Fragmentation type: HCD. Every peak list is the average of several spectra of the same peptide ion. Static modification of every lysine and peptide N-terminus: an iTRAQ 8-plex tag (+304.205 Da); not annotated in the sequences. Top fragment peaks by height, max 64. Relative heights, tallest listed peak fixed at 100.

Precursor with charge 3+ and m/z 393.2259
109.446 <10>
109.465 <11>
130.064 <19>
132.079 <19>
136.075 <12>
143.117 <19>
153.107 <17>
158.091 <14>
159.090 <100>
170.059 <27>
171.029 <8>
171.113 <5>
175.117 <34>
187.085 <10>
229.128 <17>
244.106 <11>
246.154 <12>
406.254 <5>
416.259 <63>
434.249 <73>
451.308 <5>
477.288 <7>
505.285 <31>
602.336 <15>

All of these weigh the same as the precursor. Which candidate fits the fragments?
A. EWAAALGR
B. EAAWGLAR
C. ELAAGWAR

B
Count of matched b and y ions: 3 for A, 6 for B and 3 for C.

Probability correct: 99%
Peak labels: GL-CO internal = 143.12; y1-NH3 = 158.09; immonium W = 159.09; GL internal = 171.11; y1 = 175.12; y2-NH3 = 229.13; WG internal = 244.11; y2 = 246.15; a1 = 406.25; y4 = 416.26; b1 = 434.25; a2 = 477.29; b2 = 505.29; y5 = 602.34